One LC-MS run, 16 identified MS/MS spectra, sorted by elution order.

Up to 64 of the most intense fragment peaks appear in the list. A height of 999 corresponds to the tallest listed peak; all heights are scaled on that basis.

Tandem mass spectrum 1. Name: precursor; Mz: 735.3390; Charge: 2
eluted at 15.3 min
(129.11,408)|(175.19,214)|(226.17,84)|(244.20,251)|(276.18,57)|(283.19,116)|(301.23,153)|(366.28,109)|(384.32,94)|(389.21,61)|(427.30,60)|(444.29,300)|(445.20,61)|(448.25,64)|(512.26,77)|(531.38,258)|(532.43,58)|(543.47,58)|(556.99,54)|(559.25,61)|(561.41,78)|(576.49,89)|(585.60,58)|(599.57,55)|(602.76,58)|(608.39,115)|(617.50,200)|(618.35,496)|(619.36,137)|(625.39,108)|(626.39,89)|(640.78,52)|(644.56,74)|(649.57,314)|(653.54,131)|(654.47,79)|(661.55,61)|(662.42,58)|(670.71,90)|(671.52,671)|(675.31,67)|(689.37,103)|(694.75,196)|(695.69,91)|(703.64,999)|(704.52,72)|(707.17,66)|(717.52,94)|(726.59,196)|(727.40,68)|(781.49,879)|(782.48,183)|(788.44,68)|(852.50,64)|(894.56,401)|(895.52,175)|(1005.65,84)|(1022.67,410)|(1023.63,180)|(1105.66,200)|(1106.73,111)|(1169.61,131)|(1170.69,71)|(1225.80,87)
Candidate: GDKM(ox)QLYSSPGDR
Confidence: very high
Modifications: oxidation on M4
Residues the ladder does not order: G1-D2, P10-D12
Peak annotations:
* 175.19 = y1
* 283.19 = b3-H2O
* 301.23 = b3
* 427.30 = y4-NH3
* 444.29 = y4
* 445.20 = y4+i
* 448.25 = b4
* 531.38 = y5
* 532.43 = y5+i
* 559.25 = b5-NH3
* 576.49 = y10-H2O^2 or b5
* 618.35 = y6
* 619.36 = y6+i
* 649.57 = y11^2
* 689.37 = b6
* 726.59 = parent-H2O^2
* 781.49 = y7
* 782.48 = y7+i
* 852.50 = b7
* 894.56 = y8
* 895.52 = y8+i
* 1022.67 = y9
* 1023.63 = y9+i
* 1105.66 = b10-H2O
* 1106.73 = b10-H2O+i
* 1169.61 = y10
* 1170.69 = y10+i

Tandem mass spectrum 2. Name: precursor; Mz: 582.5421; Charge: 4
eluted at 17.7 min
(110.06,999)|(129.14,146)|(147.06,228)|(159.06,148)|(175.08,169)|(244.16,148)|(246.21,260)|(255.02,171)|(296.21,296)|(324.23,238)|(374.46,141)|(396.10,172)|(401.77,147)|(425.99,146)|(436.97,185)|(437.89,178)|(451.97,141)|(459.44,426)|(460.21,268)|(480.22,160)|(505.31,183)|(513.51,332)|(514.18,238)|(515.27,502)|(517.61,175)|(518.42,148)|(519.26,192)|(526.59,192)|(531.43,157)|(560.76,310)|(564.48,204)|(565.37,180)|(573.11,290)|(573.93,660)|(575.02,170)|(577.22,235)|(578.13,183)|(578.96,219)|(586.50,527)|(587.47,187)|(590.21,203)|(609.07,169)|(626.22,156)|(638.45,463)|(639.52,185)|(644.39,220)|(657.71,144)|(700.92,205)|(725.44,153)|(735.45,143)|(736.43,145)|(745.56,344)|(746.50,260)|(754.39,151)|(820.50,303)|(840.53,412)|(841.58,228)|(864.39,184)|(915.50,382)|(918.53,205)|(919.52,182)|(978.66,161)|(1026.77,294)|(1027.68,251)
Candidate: REEAASPSSHPTVASPHASGVPR
Confidence: high
Modifications: none
Residues the ladder does not order: R1-S6, P7-S9, T12-V13, A14-S15, P16-H17, S19-P22
Peak annotations:
* 110.06 = imm. H
* 129.14 = a1
* 175.08 = y1
* 515.27 = y5
* 586.50 = y6
* 587.47 = y6+i
* 590.21 = y12^2
* 638.45 = y13^2
* 644.39 = b6
* 745.56 = b15-H2O^2
* 754.39 = b15^2
* 820.50 = y8
* 915.50 = b9
* 978.66 = y10

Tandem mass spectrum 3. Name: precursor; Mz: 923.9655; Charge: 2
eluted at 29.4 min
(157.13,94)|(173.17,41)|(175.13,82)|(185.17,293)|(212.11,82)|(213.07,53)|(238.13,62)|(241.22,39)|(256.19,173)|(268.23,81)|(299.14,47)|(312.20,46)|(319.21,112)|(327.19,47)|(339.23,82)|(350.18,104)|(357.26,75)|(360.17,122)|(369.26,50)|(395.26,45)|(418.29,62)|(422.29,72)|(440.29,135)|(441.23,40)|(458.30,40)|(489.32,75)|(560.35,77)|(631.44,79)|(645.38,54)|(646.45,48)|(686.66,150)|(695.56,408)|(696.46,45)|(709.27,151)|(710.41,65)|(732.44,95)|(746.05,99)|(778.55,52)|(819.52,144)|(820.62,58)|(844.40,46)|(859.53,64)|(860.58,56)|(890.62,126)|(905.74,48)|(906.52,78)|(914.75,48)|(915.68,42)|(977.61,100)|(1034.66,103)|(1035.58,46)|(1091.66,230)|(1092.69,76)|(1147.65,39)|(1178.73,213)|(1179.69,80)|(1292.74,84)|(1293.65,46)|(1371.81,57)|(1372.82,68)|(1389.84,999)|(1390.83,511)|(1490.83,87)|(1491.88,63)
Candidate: ALATTPNSGGSASTAAAVGSR
Confidence: very high
Modifications: none
Residues the ladder does not order: A1-L2, G19-S20
Peak annotations:
* 157.13 = y1-H2O or a2
* 175.13 = y1
* 185.17 = b2
* 238.13 = b3-H2O
* 256.19 = b3
* 319.21 = y3
* 339.23 = b4-H2O
* 357.26 = b4
* 418.29 = y4
* 440.29 = b5-H2O
* 441.23 = b5-H2O+i
* 458.30 = b5
* 560.35 = y6
* 631.44 = y7
* 686.66 = y16-H2O^2
* 695.56 = y16^2
* 732.44 = y8
* 746.05 = y17^2
* 819.52 = y9
* 820.62 = y9+i
* 890.62 = y10
* 977.61 = y11
* 1034.66 = y12
* 1035.58 = y12+i
* 1091.66 = y13
* 1092.69 = y13+i
* 1178.73 = y14
* 1179.69 = y14+i
* 1292.74 = y15
* 1293.65 = y15+i
* 1371.81 = y16-H2O
* 1372.82 = y16-NH3
* 1389.84 = y16
* 1390.83 = y16+i
* 1490.83 = y17
* 1491.88 = y17+i

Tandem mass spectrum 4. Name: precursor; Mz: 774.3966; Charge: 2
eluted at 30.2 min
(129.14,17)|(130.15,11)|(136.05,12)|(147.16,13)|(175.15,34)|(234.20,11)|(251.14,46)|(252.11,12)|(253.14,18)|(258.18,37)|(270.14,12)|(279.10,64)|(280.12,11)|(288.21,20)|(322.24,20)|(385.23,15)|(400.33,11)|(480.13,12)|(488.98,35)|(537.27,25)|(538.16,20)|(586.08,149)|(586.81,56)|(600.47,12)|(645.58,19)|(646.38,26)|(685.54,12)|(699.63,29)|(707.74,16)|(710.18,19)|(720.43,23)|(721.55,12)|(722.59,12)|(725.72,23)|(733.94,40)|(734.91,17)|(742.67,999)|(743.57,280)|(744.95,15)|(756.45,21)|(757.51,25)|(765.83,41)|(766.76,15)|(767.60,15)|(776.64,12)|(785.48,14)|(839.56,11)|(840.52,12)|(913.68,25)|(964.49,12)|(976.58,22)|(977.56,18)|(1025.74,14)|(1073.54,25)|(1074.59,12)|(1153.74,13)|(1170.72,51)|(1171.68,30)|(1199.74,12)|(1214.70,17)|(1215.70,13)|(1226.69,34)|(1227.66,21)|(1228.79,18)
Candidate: LRDENATLLAEM(ox)R
Confidence: high
Modifications: oxidation on M12
Residues the ladder does not order: L1-A6, T7-L8, L9-E11
Peak annotations:
* 175.15 = y1
* 322.24 = y2
* 699.63 = b6
* 913.68 = b8
* 1226.69 = b11
* 1227.66 = b11+i

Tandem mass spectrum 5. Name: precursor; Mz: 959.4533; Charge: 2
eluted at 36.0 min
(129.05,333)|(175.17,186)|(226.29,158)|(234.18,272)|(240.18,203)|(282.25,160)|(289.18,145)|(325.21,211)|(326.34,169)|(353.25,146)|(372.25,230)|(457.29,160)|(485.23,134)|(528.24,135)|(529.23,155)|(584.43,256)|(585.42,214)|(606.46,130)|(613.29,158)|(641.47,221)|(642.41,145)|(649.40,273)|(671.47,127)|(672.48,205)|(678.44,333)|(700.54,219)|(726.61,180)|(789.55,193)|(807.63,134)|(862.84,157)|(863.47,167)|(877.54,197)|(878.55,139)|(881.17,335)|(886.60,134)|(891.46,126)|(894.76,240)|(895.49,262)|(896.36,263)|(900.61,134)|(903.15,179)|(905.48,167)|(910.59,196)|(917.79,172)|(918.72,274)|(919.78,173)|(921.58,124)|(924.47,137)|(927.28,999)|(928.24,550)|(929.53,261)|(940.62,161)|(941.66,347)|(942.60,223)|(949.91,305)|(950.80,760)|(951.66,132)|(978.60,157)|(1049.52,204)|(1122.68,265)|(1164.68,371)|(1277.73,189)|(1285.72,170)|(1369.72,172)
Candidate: LPAAC(cam)QIDATAQGSNADSK
Confidence: very high
Modifications: carbamidomethylation on C5
Residues the ladder does not order: P2-A3, C5-Q6, A11-Q12, G13-D17, S18-K19
Peak annotations:
* 129.05 = y1-H2O
* 234.18 = y2
* 282.25 = b3
* 325.21 = a4
* 353.25 = b4
* 485.23 = a5
* 613.29 = a6
* 641.47 = b6
* 678.44 = y7
* 726.61 = a7
* 789.55 = y8-NH3
* 877.54 = y9
* 878.55 = y9+i
* 903.15 = y18^2
* 940.62 = b9
* 950.80 = parent-H2O^2
* 978.60 = y10
* 1049.52 = y11
* 1164.68 = y12
* 1277.73 = y13

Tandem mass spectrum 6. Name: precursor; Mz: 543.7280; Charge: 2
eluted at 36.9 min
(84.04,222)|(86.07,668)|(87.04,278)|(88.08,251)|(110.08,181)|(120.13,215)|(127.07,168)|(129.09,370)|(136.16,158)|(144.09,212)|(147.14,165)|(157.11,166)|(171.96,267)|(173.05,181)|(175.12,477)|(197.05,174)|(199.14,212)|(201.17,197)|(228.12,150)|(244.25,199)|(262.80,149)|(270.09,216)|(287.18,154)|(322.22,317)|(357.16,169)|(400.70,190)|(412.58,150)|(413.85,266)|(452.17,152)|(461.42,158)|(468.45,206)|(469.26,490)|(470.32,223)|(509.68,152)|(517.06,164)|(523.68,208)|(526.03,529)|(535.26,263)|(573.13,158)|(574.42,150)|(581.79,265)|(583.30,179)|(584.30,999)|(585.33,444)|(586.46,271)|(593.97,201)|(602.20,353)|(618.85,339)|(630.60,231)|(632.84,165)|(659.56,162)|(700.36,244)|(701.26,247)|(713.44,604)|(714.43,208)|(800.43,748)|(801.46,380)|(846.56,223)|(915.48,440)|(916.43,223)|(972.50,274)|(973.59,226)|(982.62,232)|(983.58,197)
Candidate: NGDSEDFFR
Confidence: very high
Modifications: none
Residues the ladder does not order: none
Peak annotations:
* 120.13 = imm. F
* 144.09 = a2
* 157.11 = y1-H2O
* 171.96 = b2
* 175.12 = y1
* 270.09 = b3-NH3
* 287.18 = b3
* 322.22 = y2
* 357.16 = b4-NH3 or y5^2
* 400.70 = y6^2
* 469.26 = y3
* 584.30 = y4
* 585.33 = y4+i
* 713.44 = y5
* 714.43 = y5+i
* 800.43 = y6
* 801.46 = y6+i
* 915.48 = y7
* 916.43 = y7+i
* 972.50 = y8

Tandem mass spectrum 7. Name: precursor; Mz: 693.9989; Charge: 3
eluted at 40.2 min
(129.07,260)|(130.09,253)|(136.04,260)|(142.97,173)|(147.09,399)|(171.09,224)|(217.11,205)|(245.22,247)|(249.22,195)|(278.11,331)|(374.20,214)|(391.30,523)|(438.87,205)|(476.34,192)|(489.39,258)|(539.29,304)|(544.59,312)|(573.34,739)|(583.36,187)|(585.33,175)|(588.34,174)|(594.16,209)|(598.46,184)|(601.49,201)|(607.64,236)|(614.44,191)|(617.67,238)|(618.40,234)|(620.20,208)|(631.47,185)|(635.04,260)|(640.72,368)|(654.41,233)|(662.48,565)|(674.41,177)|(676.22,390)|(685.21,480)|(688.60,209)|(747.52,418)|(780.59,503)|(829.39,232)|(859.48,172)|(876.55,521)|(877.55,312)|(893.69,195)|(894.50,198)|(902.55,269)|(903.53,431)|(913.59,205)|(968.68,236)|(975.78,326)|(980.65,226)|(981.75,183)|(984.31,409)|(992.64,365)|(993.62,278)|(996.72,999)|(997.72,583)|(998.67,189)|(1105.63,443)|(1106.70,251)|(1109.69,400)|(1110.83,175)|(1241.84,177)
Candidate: LYDERGEELVEEEDKAR
Confidence: very high
Modifications: none
Residues the ladder does not order: D3-E4, R5-E8, D14-R17
Peak annotations:
* 245.22 = y4^2
* 249.22 = a2
* 438.87 = y7^2
* 489.39 = y4
* 544.59 = b9-H2O^2 or y9^2
* 594.16 = b10-H2O^2
* 618.40 = y5
* 747.52 = y6
* 780.59 = y13^2
* 859.48 = y7-NH3
* 876.55 = y7
* 877.55 = y7+i
* 893.69 = y15-H2O^2
* 902.55 = y15^2
* 984.31 = y16^2
* 992.64 = b8
* 993.62 = b8+i
* 1105.63 = b9
* 1106.70 = b9+i

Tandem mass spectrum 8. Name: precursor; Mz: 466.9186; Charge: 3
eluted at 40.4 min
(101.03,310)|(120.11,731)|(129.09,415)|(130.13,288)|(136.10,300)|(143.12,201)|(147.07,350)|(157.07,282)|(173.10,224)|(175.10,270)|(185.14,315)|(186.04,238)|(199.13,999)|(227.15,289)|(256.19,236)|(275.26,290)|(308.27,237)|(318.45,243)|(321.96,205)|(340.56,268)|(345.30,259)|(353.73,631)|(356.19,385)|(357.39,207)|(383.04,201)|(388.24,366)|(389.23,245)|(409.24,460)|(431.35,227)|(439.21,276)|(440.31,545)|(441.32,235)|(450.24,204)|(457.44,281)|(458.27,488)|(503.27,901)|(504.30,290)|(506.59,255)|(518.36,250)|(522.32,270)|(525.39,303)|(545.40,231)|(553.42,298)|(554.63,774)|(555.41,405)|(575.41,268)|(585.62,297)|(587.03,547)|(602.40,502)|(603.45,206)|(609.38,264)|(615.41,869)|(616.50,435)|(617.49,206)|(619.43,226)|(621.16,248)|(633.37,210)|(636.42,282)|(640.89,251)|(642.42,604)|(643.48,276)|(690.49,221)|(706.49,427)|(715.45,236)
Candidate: LIPPSGQPSLSM(ox)R
Confidence: very high
Modifications: oxidation on M12
Residues the ladder does not order: P3-Q7
Peak annotations:
* 157.07 = y1-H2O
* 175.10 = y1
* 199.13 = a2
* 227.15 = b2
* 321.96 = y2
* 353.73 = y6^2
* 409.24 = y3
* 439.21 = b9^2
* 522.32 = y4
* 587.03 = y11^2
* 609.38 = y5
* 706.49 = y6

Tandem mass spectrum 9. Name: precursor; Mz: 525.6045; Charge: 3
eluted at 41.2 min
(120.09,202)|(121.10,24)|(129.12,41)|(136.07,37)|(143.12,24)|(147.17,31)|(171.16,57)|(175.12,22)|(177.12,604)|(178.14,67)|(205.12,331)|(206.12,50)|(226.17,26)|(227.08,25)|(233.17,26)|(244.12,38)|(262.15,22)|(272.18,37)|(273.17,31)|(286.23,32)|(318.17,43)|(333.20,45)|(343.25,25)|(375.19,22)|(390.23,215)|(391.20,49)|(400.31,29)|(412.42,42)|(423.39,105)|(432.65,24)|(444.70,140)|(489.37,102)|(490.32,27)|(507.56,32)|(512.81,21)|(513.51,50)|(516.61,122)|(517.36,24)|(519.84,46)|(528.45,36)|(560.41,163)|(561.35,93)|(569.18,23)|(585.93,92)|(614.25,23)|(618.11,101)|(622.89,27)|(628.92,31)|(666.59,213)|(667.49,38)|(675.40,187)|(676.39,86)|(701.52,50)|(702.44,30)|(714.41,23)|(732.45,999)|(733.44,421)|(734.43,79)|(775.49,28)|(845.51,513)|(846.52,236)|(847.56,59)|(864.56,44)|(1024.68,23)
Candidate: QDPPLC(cam)YSTLKPR
Confidence: very high
Modifications: carbamidomethylation on C6
Residues the ladder does not order: Q1-D2, P4-L5, T9-L10
Peak annotations:
* 136.07 = imm. Y
* 175.12 = y1
* 226.17 = b2-H2O
* 244.12 = b2
* 272.18 = y2
* 400.31 = y3
* 444.70 = y11^3
* 512.81 = y8^2
* 560.41 = y9-H2O^2
* 614.25 = y5
* 618.11 = y10^2
* 666.59 = y11^2
* 701.52 = y6
* 702.44 = y6+i
* 864.56 = y7
* 1024.68 = y8

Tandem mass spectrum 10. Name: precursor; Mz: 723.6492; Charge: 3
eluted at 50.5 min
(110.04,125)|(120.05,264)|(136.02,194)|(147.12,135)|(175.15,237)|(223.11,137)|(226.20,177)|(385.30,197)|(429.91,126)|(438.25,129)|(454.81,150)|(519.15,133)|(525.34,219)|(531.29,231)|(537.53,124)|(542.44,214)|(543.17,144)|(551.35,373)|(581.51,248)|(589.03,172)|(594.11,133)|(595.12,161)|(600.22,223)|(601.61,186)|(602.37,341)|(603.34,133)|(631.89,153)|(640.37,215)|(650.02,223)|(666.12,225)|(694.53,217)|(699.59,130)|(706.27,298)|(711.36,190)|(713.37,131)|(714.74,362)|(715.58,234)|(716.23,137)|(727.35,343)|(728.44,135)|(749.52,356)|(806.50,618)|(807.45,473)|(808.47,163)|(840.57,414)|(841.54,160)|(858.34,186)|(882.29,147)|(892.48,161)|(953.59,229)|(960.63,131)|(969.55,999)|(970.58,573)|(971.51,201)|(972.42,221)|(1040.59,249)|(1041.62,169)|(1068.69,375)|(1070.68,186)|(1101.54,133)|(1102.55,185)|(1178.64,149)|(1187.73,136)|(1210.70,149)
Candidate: GNHESADM(ox)NEVYGFAQEVR
Confidence: very high
Modifications: oxidation on M8
Residues the ladder does not order: G1-E4, A6-D7, Q16-V18
Peak annotations:
* 110.04 = imm. H
* 120.05 = imm. F
* 136.02 = imm. Y
* 175.15 = y1
* 385.30 = y3-H2O
* 429.91 = b8^2
* 438.25 = b4
* 525.34 = b5
* 531.29 = y4
* 542.44 = b10-H2O^2
* 551.35 = b10^2
* 602.37 = y5
* 603.34 = y5+i
* 711.36 = b7
* 749.52 = y6
* 806.50 = y7
* 858.34 = b8
* 969.55 = y8
* 970.58 = y8+i
* 972.42 = b9
* 1068.69 = y9
* 1101.54 = b10

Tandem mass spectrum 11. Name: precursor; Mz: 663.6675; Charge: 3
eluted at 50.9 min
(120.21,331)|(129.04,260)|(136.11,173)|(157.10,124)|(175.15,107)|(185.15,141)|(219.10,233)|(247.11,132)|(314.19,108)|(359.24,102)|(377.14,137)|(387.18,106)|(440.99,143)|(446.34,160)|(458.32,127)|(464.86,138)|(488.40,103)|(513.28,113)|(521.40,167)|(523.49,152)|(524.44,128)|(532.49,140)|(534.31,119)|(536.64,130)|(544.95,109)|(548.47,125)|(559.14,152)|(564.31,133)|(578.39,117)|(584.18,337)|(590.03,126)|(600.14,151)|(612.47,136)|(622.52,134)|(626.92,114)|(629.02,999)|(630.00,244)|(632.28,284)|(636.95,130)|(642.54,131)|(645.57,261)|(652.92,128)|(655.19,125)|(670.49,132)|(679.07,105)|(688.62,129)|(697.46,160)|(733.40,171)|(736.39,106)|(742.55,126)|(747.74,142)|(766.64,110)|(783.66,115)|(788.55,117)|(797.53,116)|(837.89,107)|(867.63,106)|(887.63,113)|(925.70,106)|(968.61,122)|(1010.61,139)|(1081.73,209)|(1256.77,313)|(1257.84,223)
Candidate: GVTTM(ox)QVPSFQGTDHVIR
Confidence: very high
Modifications: oxidation on M5
Residues the ladder does not order: G1-V2, Q6-V7, P8-S9, F10-Q11, G12-H15, V16-I17
Peak annotations:
* 120.21 = imm. F
* 129.04 = a2
* 157.10 = b2
* 175.15 = y1
* 359.24 = b4
* 387.18 = y3
* 536.64 = y9^2
* 629.02 = y11^2
* 733.40 = b7 or b14^2
* 742.55 = y13^2
* 797.53 = y7
* 1256.77 = y11
* 1257.84 = y11+i

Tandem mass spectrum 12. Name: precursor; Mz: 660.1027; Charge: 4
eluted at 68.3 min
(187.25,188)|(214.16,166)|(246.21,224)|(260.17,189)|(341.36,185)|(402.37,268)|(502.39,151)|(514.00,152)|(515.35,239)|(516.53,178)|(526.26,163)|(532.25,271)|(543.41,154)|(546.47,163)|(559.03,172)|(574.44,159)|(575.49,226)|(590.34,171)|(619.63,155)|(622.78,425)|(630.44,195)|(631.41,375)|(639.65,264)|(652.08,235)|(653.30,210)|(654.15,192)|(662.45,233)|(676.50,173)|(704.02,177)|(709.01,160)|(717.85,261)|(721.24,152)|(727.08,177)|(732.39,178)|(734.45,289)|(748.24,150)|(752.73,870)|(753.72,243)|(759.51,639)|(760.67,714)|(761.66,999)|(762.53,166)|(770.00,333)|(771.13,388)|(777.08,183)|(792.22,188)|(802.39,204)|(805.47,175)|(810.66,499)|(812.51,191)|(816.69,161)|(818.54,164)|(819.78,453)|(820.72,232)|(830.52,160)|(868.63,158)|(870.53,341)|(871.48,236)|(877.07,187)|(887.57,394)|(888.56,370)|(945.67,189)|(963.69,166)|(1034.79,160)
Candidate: QLVLHPPPHESSESVLQEDLGVVK
Confidence: high
Modifications: none
Residues the ladder does not order: Q1-V3, L4-S14, G21-V22, V23-K24
Peak annotations:
* 214.16 = a2
* 246.21 = y2
* 341.36 = b3
* 402.37 = y4
* 515.35 = y5
* 574.44 = b5-NH3
* 630.44 = y6
* 759.51 = y7
* 770.00 = b14^2
* 819.78 = b15^2
* 887.57 = y8

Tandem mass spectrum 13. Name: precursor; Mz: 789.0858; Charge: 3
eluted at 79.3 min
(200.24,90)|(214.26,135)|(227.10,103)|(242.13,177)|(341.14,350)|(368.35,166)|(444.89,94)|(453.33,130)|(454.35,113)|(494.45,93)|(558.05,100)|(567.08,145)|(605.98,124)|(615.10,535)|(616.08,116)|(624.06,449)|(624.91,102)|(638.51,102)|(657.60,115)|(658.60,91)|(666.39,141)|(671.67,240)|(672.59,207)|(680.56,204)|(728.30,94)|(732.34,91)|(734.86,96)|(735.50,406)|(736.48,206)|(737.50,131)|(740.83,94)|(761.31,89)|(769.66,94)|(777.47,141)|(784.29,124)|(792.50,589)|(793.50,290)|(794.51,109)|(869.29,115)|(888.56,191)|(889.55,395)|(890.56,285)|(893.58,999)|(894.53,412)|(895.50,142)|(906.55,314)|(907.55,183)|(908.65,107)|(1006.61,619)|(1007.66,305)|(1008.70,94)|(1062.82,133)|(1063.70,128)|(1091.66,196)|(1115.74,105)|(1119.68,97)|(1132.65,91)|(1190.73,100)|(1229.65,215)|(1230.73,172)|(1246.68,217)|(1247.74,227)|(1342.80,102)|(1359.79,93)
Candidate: QLIVDHAEPENILTGPGSFSIK
Confidence: very high
Modifications: none
Residues the ladder does not order: Q1-L2, I3-A7, P9-E10, G17-S18, F19-K22
Peak annotations:
* 214.26 = a2
* 242.13 = b2
* 368.35 = y7^2
* 494.45 = y4
* 567.08 = b10^2
* 615.10 = b11-H2O^2
* 624.06 = b11^2
* 638.51 = y6
* 680.56 = b12^2
* 735.50 = y7
* 736.48 = y7+i
* 777.47 = b7
* 792.50 = y8
* 793.50 = y8+i
* 888.56 = b8-H2O
* 889.55 = b8-NH3
* 890.56 = b8-NH3+i
* 893.58 = y9
* 894.53 = y9+i
* 906.55 = b8
* 907.55 = b8+i
* 1006.61 = y10
* 1007.66 = y10+i
* 1062.82 = y20^2
* 1119.68 = y11
* 1132.65 = b10
* 1229.65 = b11-NH3
* 1230.73 = b11-NH3+i
* 1246.68 = b11
* 1359.79 = b12

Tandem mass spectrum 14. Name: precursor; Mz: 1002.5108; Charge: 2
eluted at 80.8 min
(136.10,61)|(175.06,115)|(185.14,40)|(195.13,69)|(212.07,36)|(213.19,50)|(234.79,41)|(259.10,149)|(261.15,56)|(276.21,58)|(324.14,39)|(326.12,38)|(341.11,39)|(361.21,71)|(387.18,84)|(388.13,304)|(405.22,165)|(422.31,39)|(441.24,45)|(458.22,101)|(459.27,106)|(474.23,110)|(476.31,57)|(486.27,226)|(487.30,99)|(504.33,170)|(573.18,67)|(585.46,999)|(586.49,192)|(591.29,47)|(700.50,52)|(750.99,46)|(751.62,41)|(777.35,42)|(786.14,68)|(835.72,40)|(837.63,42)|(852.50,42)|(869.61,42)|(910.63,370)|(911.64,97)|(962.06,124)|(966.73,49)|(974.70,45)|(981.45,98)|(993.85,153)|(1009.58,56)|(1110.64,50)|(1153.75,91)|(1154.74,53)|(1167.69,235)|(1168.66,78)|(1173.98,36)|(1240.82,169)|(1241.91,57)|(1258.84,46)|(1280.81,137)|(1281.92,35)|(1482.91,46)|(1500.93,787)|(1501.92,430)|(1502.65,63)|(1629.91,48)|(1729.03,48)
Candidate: QM(ox)EVPYSGSVPLDPSLLR
Confidence: very high
Modifications: oxidation on M2
Residues the ladder does not order: Q1-M2, P5-Y6, G8-S9, P11-L12, P14-L17
Peak annotations:
* 136.10 = imm. Y
* 175.06 = y1
* 259.10 = b2-NH3
* 276.21 = b2
* 387.18 = b3-H2O
* 388.13 = b3-NH3
* 405.22 = b3
* 476.31 = a4
* 486.27 = b4-H2O
* 504.33 = b4
* 585.46 = y5
* 586.49 = y5+i
* 700.50 = y6
* 750.99 = y14^2
* 910.63 = y8
* 911.64 = y8+i
* 993.85 = parent-H2O^2
* 1009.58 = y9
* 1153.75 = y11
* 1154.74 = y11+i
* 1240.82 = y12
* 1241.91 = y12+i
* 1482.91 = y14-H2O
* 1500.93 = y14
* 1501.92 = y14+i
* 1729.03 = y16

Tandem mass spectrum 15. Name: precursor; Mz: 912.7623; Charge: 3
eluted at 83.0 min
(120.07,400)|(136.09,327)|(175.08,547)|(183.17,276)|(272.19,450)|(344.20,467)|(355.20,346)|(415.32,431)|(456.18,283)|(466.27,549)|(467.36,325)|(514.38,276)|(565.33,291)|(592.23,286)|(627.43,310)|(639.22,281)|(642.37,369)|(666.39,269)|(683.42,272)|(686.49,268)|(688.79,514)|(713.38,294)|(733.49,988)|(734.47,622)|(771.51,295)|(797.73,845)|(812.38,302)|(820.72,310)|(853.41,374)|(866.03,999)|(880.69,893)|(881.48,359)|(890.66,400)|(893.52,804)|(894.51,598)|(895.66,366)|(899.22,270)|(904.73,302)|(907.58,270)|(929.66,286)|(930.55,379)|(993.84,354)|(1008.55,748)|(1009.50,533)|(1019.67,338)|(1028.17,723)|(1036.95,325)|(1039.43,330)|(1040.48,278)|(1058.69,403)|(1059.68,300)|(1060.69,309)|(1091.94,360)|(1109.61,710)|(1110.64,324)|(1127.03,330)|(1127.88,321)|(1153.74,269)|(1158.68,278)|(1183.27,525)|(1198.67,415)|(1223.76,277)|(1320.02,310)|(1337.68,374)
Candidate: TDAPQESTVEVELDLTDC(cam)PAVQYR
Confidence: high
Modifications: carbamidomethylation on C18
Residues the ladder does not order: T1-E6, S7-V9, V11-L13, D14-L15, P19-A20, Q22-Y23
Peak annotations:
* 136.09 = imm. Y
* 175.08 = y1
* 466.27 = y3
* 565.33 = y4
* 642.37 = b6
* 733.49 = y6
* 812.38 = b8-H2O
* 893.52 = y7
* 904.73 = y15^2
* 929.66 = b9
* 1008.55 = y8
* 1009.50 = y8+i
* 1058.69 = b10
* 1059.68 = b10+i
* 1109.61 = y9
* 1110.64 = y9+i
* 1337.68 = y11

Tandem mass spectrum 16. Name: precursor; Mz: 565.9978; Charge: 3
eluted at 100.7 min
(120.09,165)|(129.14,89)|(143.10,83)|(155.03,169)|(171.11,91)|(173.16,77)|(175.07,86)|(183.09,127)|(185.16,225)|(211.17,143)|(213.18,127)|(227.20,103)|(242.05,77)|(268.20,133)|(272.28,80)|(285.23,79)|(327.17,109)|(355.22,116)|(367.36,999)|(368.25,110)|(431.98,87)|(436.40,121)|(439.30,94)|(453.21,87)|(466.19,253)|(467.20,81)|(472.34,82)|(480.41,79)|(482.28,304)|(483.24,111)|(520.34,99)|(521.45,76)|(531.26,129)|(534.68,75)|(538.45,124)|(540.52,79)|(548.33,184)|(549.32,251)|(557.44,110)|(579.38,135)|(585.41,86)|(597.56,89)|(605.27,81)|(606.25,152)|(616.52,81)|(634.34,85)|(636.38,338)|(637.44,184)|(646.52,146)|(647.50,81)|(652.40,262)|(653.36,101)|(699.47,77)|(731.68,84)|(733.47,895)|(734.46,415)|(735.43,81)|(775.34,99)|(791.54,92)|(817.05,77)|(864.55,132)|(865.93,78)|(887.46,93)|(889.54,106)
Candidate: LVPLGVDIGVPGLSGFR
Confidence: very high
Modifications: none
Residues the ladder does not order: L1-V2, P3-G5, V6-I8, G12-L13, S14-F16
Peak annotations:
* 120.09 = imm. F
* 175.07 = y1
* 185.16 = a2
* 213.18 = b2
* 367.36 = y7^2
* 466.19 = y4
* 467.20 = y4+i
* 480.41 = b5
* 482.28 = b10^2
* 579.38 = y5 or b6
* 636.38 = y6
* 733.47 = y7
* 734.46 = y7+i
* 864.55 = b9
* 889.54 = y9

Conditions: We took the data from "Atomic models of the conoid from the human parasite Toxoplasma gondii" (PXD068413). The sample derives from Toxoplasma gondii. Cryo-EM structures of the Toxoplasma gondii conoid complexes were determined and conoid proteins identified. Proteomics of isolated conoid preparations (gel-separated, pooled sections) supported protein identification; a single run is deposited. Digestion of the proteins employed trypsin. The mass spectrometer was Orbitrap Eclipse. The fragment scans are low resolution (about ±0.5 m/z).